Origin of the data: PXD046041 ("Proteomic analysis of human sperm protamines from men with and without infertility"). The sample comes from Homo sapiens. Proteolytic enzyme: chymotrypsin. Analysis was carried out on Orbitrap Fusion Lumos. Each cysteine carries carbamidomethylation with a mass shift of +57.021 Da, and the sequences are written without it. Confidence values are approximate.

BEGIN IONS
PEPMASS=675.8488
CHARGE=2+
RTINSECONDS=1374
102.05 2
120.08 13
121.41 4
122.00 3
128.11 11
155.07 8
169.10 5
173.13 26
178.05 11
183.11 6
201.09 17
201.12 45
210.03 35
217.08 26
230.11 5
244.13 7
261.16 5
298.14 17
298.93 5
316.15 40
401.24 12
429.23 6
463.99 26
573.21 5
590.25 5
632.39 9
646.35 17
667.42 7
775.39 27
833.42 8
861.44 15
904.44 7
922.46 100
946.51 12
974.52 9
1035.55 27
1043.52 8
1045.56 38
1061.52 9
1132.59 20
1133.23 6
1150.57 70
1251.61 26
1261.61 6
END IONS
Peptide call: VTDIFERIASEA [confident]
Modified residues: none; Molecular formula: C59H95N15O21; Calculated monoisotopic mass: 1349.6827 Da; Precursor mass error: +0.3 ppm; Matched intensity: 75%; Bonds covered: 10 of 11; Organism: Homo sapiens; Neutral mass: 1349.683 Da; Stretches of unproven order: E11-A12
Explained peaks:
102.05,imm E
120.08,imm F
173.13,a2+
183.11,b2-H2O+
201.09,y2-H2O+
201.12,b2+
217.08,internal TD
261.16,internal IF
298.14,b3-H2O+
316.15,b3+
401.24,a4+
429.23,b4+
646.35,y6+
775.39,y7+
861.44,b7+
904.44,y8-H2O+
922.46,y8+
974.52,b8+
1035.55,y9+
1045.56,b9+
1132.59,b10+
1150.57,y10+
1251.61,y11+